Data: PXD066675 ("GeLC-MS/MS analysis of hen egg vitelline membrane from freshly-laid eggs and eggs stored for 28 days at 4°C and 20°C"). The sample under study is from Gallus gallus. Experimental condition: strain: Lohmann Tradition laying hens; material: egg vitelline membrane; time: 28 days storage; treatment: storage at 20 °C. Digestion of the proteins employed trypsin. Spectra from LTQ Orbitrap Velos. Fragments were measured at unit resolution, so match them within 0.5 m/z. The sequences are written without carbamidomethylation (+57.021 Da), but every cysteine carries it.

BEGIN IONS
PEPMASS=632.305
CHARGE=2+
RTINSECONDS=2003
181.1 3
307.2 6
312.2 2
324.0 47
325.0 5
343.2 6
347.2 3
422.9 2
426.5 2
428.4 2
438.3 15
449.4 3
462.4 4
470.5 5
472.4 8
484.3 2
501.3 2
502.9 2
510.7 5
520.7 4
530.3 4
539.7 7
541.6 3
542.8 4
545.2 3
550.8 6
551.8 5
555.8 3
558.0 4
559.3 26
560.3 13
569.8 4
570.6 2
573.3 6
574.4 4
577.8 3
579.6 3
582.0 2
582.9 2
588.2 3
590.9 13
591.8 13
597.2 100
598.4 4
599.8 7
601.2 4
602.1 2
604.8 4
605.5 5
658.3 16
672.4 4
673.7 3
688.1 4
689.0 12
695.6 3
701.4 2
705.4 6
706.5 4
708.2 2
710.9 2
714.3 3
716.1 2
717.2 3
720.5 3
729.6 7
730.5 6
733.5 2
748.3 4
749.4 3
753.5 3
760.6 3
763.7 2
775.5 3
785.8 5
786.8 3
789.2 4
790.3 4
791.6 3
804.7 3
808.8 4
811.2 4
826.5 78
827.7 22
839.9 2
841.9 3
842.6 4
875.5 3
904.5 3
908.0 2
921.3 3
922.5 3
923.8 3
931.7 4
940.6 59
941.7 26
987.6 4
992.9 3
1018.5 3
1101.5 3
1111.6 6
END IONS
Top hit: YCNPGISEPVK
Reliability: 0.99
PTMs: only the fixed ones
Calculated monoisotopic mass: 1262.5965 Da
Bond coverage: 7 of 10
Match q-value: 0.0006
Observed mass: 1262.595 Da
Fragment matches:
* 826.5 = y8
* 940.6 = y9
* 324.0 = b2
* 559.3 = y5
* 941.7 = y9 13C
* 438.3 = b3
* 560.3 = y5 13C
* 472.4 = y4
* 705.4 = b6
* 343.2 = y3
* 672.4 = y6
* 904.5 = b8-NH3
* 1018.5 = b9